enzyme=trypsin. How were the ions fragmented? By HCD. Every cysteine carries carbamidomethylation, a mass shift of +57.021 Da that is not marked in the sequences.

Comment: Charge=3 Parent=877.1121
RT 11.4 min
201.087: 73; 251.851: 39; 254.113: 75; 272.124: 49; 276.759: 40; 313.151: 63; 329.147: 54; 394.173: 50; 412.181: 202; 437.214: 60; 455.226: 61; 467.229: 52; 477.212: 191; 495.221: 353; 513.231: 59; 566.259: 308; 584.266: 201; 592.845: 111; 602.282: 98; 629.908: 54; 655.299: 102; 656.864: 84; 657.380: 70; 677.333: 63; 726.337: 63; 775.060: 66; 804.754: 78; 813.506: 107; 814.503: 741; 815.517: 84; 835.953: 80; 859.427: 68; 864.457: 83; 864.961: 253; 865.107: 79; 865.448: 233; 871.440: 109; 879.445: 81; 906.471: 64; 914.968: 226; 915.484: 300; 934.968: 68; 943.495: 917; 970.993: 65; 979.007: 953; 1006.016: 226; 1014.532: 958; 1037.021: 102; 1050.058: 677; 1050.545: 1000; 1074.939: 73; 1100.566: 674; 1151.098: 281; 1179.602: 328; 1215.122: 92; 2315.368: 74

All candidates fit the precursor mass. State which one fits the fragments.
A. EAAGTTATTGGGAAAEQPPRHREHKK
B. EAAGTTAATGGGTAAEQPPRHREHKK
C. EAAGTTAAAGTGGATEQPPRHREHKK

Option: C; peptide: EAAGTTAAAGTGGATEQPPRHREHKK.

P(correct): 0.99
Labelled peaks: 592.845 y9^2+; 656.864 y10^2+; 835.953 y14^2+; 864.457 y15^2+; 914.968 y16^2+; 943.495 y17^2+; 979.007 y18^2+; 1014.532 y19^2+; 1050.058 y20^2+; 1100.566 y21^2+; 1151.098 y22^2+; 1179.602 y23^2+; 1215.122 y24^2+; 201.087 b2; 272.124 b3; 329.147 b4; 602.282 b7; 906.471 y16-NH3^2+; 934.968 y17-NH3^2+; 1006.016 y19-NH3^2+; 254.113 b3-H2O; 412.181 b5-H2O; 513.231 b6-H2O; 584.266 b7-H2O; 655.299 b8-H2O; 726.337 b9-H2O; 871.440 p-NH3^3+